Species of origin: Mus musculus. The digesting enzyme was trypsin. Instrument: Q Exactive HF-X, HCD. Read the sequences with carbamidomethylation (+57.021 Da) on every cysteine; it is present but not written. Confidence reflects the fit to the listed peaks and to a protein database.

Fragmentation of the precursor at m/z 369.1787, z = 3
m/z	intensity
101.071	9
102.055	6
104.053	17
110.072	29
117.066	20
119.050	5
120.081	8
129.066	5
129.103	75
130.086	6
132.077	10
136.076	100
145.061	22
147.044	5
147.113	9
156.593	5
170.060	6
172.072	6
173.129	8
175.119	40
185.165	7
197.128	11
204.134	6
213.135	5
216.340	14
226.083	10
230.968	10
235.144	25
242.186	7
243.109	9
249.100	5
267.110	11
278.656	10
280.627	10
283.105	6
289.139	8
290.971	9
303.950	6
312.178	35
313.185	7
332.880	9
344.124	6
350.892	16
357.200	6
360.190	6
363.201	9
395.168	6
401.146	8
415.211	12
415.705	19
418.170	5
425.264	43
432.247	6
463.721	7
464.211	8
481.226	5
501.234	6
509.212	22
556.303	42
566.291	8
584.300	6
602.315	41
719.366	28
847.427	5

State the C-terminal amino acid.
R (arginine).

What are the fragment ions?
175.119 is y1 +R; 312.178 is y2 +H; 156.593 is y2²⁺; 425.264 is y3 +L; 213.135 is y3²⁺; 556.303 is y4 +M; 278.656 is y4²⁺; 719.366 is y5 +Y; 360.190 is y5²⁺; 847.427 is y6 +Q; 145.061 is b2 +SG; 415.705 is y6-NH3²⁺; 501.234 is y8-NH3²⁺; 117.066 is a2; 172.072 is internal GN; 243.109 is internal NQ; 101.071 is Q immonium; 104.053 is M immonium; 110.072 is H immonium; 136.076 is Y immonium

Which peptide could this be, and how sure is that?
SGNQYMLHR, 99%